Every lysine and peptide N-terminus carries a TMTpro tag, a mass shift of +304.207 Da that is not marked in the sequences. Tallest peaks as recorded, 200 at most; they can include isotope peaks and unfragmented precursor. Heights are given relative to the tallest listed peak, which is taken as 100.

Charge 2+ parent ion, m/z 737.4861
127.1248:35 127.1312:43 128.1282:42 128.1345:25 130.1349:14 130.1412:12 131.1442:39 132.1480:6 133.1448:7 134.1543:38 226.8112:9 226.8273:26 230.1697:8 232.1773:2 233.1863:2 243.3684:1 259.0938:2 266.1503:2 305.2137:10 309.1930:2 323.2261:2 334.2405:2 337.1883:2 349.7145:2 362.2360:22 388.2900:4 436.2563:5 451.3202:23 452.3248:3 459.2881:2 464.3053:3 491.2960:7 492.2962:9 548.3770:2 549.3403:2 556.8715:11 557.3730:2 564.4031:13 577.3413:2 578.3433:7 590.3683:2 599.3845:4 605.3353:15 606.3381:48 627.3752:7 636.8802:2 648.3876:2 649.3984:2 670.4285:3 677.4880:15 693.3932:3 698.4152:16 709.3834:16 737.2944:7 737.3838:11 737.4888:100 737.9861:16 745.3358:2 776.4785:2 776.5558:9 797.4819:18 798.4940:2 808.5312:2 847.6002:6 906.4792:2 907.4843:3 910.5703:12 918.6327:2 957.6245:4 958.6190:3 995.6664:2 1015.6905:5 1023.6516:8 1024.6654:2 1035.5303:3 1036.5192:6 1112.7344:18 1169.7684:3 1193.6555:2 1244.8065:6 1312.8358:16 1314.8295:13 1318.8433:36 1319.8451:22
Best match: HLLELIK - outside chance, 35%; else HILELLK - outside chance, 35%
Peak identities (best match):
127.12: reporter ion
127.13: reporter ion
128.13: reporter ion
128.13: reporter ion
130.13: reporter ion
130.14: reporter ion
131.14: reporter ion
132.15: reporter ion
133.14: reporter ion
134.15: reporter ion
305.21: intact tag
451.32: y1
452.32: y1 13C
564.40: y2
677.49: y3
737.49: precursor 2+
737.99: precursor 2+ 13C
797.48: b4
910.57: b5
1023.65: b6

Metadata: Protease: trypsin. Spectra from Orbitrap Fusion Lumos.